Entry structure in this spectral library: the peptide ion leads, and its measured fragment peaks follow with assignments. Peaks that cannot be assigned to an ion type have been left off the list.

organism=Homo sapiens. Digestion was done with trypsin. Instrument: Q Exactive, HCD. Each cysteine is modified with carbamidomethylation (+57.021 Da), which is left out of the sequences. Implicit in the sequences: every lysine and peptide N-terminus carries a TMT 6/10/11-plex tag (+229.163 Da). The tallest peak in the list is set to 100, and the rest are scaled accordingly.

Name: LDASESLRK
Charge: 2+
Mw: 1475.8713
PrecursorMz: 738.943
peaks:
  - [230.170, 84, "whole tag"]
  - [315.259, 17, "a1"]
  - [343.254, 16, "b1"]
  - [366.750, 7, "y4++"]
  - [376.275, 40, "y1"]
  - [458.281, 53, "b2"]
  - [510.305, 39, "y7++"]
  - [515.351, 5, "y2-NH3"]
  - [529.319, 11, "b3"]
  - [532.379, 2, "y2"]
  - [616.350, 6, "b4"]
  - [715.467, 6, "y4-NH3"]
  - [727.378, 2, "b5-H2O"]
  - [729.937, 25, "prec-H2O++"]
  - [730.430, 100, "prec-NH3++"]
  - [732.492, 12, "y4"]
  - [745.393, 11, "b5"]
  - [814.414, 5, "b6-H2O"]
  - [832.423, 6, "b6"]
  - [927.497, 5, "b7-H2O"]
  - [931.546, 6, "y6-NH3"]
  - [948.565, 9, "y6"]
  - [1002.583, 10, "y7-NH3"]
  - [1019.605, 40, "y7"]
  - [1101.612, 9, "b8"]
  - [1117.606, 6, "y8-NH3"]
  - [1134.630, 18, "y8"]
Confidence: 0.99

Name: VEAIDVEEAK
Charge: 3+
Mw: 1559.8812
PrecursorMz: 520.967
peaks:
  - [187.108, 5, "int DV-CO"]
  - [201.124, 2, "int ID-CO"]
  - [215.102, 2, "int DV"]
  - [224.160, 3, "y2++"]
  - [229.118, 4, "int ID"]
  - [230.170, 53, "whole tag"]
  - [301.243, 3, "a1"]
  - [329.239, 3, "b1"]
  - [376.275, 68, "y1"]
  - [430.286, 3, "a2"]
  - [447.312, 42, "y2"]
  - [458.281, 16, "b2"]
  - [529.318, 35, "b3"]
  - [558.344, 3, "y3-H2O"]
  - [576.355, 26, "y3"]
  - [642.403, 15, "b4"]
  - [687.384, 4, "y4-H2O"]
  - [705.399, 5, "y4"]
  - [757.429, 100, "b5"]
  - [856.495, 6, "b6"]
  - [985.540, 4, "b7"]
Confidence: 0.99